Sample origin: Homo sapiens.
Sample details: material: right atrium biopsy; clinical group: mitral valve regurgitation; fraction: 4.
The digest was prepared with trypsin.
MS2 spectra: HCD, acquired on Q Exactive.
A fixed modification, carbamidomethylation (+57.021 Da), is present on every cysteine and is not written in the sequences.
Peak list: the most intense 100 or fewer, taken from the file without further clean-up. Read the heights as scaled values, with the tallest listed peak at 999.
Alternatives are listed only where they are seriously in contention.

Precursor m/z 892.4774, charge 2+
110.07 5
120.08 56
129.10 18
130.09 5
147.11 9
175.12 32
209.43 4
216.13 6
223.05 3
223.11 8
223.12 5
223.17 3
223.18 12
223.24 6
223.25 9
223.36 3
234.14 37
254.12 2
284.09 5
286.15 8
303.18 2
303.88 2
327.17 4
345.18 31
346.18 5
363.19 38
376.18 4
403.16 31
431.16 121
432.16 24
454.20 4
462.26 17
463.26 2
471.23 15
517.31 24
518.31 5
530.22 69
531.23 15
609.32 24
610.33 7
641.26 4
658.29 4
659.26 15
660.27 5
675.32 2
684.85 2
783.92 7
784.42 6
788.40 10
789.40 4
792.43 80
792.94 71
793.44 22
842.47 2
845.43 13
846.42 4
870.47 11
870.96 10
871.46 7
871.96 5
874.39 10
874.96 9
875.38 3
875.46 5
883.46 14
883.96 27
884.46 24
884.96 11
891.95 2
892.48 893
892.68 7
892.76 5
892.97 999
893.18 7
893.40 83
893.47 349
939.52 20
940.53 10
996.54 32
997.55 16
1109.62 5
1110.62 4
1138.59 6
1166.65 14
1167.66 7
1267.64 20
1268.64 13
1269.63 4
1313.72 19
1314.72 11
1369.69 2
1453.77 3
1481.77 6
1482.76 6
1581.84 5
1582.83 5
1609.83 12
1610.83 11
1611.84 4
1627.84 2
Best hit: AENRFGIGPPVETIQR [0.99]
Molecular formula: C78H126N24O24
Precursor mass error: +1.4 ppm
Intensity explained: 80%
Backbone bonds with an ion: 12 of 15
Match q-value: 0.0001
Source protein: Titin (TTN, Q8WZ42)
Residues: 16914-16929
Precursor neutral mass: 1782.940 Da
Fragment ions:
| m/z | ion |
|---|---|
| 175.12 | y(1) |
| 303.18 | y(2) |
| 517.31 | y(4) |
| 842.47 | y(7) |
| 939.52 | y(8) |
| 996.54 | y(9) |
| 1109.62 | y(10) |
| 1166.65 | y(11) |
| 1313.72 | y(12) |
| 792.43 | y(14)(2+) |
| 471.23 | b(4) |
| 675.32 | b(6) |
| 788.40 | b(7) |
| 845.43 | b(8) |
| 1138.59 | b(11) |
| 1267.64 | b(12) |
| 684.85 | b(13)(2+) |
| 1481.77 | b(14) |
| 1609.83 | b(15) |
| 286.15 | y(2)-17 |
| 783.92 | y(14)-17(2+) |
| 454.20 | b(4)-17 |
| 658.29 | b(6)-17 |
| 1453.77 | a(14) |
| 1581.84 | a(15) |
| 883.46 | prec-18(2+) |
| 883.96 | prec-17(2+) |
| 892.48 | prec(2+) |
| 120.08 | immonium F |
| 518.31 | y(4) iso1 |
| 784.42 | y(14)-17(2+) iso1 |
| 789.40 | b(7) iso1 |
| 792.94 | y(14)(2+) iso1 |
| 793.44 | y(14)(2+) iso2 |
| 846.42 | b(8) iso1 |
| 884.46 | prec-17(2+) iso1 |
| 884.96 | prec-17(2+) iso2 |
| 892.97 | prec(2+) iso1 |
| 893.47 | prec(2+) iso2 |
| 940.53 | y(8) iso1 |
| 997.55 | y(9) iso1 |
| 1110.62 | y(10) iso1 |
| 1167.66 | y(11) iso1 |
| 1268.64 | b(12) iso1 |
| 1269.63 | b(12) iso2 |
| 1314.72 | y(12) iso1 |
| 1482.76 | b(14) iso1 |
| 1582.83 | a(15) iso1 |
| 1610.83 | b(15) iso1 |
| 1611.84 | b(15) iso2 |